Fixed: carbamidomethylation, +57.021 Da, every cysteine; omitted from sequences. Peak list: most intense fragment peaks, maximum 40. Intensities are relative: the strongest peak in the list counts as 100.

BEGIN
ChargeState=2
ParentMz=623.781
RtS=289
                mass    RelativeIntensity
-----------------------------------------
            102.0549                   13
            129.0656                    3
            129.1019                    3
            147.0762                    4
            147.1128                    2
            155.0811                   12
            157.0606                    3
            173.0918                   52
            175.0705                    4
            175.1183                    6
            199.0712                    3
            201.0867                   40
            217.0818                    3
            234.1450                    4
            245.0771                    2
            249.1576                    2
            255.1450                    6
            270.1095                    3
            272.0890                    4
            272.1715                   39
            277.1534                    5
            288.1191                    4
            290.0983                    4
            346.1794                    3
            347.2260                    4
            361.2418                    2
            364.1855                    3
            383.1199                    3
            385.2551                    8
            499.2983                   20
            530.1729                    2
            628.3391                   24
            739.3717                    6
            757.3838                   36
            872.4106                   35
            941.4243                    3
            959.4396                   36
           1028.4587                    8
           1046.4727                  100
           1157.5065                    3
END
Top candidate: AESSDEENLPR
How sure: very strong
Competing matches: n/a
Modifications: none
Formula: C49H79N15O23
Bonds covered: 9 of 10
Fragment annotation: {"E immonium": 102.0549, "int. SS-CO": 147.0762, "int. SS-H2O": 157.0606, "a2": 173.0918, "int. SS": 175.0705, "y1": 175.1183, "int. ES-H2O": 199.0712, "b2": 201.0867, "int. ES": 217.0818, "int. DE": 245.0771, "y2-NH3": 255.1450, "b3-H2O": 270.1095, "int. SSD-H2O": 272.0890, "y2": 272.1715, "b3": 288.1191, "int. SSD": 290.0983, "y3": 385.2551, "y4": 499.2983, "y5": 628.3391, "y6-H2O": 739.3717, "y6": 757.3838, "y7": 872.4106, "y8-H2O": 941.4243, "y8": 959.4396, "y9-H2O": 1028.4587, "y9": 1046.4727, "y10-H2O": 1157.5065}

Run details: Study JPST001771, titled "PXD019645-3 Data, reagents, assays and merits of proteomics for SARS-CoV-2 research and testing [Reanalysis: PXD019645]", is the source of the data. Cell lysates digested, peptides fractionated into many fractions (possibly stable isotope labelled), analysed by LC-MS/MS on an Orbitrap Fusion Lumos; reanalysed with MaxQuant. Sample details: material: cells. The protease here was trypsin. The data come from Orbitrap Fusion Lumos.